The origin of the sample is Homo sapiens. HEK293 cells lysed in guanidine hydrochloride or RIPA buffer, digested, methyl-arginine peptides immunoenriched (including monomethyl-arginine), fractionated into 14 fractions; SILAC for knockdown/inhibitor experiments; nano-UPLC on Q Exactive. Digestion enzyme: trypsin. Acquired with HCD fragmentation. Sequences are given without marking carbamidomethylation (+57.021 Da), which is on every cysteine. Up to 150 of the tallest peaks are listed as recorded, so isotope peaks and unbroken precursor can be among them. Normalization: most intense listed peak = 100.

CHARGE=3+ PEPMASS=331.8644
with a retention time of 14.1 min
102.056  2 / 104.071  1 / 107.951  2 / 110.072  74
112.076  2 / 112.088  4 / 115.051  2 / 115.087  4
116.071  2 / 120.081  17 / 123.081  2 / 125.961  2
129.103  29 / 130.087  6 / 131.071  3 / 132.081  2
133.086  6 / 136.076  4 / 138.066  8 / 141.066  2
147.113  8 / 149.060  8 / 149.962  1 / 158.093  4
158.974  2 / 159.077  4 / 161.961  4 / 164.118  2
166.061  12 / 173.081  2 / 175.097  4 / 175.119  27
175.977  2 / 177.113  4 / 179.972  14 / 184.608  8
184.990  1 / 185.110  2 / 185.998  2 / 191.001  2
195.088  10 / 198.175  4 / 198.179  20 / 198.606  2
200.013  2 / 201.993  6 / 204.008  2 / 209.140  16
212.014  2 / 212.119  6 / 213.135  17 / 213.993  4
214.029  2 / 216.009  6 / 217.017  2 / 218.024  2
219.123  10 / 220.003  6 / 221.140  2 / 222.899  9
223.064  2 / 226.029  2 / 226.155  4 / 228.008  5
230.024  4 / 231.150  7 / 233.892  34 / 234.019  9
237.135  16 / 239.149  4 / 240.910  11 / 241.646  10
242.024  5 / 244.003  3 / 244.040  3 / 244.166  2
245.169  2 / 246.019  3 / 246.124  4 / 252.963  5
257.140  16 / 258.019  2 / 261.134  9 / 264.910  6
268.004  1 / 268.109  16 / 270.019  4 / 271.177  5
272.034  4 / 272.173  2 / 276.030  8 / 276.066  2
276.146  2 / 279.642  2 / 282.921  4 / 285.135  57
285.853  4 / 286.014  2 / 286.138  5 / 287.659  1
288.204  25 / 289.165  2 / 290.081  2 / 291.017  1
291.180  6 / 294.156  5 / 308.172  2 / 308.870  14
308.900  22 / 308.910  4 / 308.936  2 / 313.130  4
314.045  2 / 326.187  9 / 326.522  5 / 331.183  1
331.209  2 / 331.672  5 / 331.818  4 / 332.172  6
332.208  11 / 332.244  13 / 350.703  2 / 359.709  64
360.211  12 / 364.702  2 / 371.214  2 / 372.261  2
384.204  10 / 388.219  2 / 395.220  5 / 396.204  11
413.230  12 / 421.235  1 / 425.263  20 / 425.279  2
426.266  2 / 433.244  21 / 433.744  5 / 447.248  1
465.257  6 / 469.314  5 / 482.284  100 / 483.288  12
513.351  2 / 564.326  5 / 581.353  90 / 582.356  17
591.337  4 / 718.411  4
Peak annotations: y1 = 175.119, y2 = 288.204, y3 = 425.263, y3²⁺ = 213.135, y4 = 482.284, y4²⁺ = 241.646, y5 = 581.353, y5²⁺ = 291.180, y6 = 718.411, y6²⁺ = 359.709, y7²⁺ = 433.244, y7³⁺ = 289.165, b3 = 413.230, y1-NH3 = 158.093, y2-NH3 = 271.177, y4-NH3 = 465.257, y5-NH3 = 564.326, b3-H2O = 395.220, b3-NH3 = 396.204, b3-NH3²⁺ = 198.606, prec-NH3³⁺ = 326.187, int. GH = 195.088, int. HV-CO = 209.140, int. HV = 237.135, int. FH-CO = 257.140, int. FH = 285.135, int. HVG = 294.156, int. GHL = 308.172, int. FHV = 384.204, immonium H = 110.072, immonium R-NH3 = 112.088, immonium F = 120.081, int. FH+i = 286.138, prec-NH3³⁺+i = 326.522, y6²⁺+i = 360.211, y3+i = 426.266, y7²⁺+i = 433.744, y4+i = 483.288, y5+i = 582.356
First choice: KFHVGHLR
Probability correct: 99%
Mods: none
Molecular formula: C46H72N16O9
Theoretical neutral mass: 992.5668 Da
Protein: Probable arginine--tRNA ligase, mitochondrial (RARS2, Q5T160)
Species: Homo sapiens
Measured neutral mass: 992.571 Da
Order taken from the database: none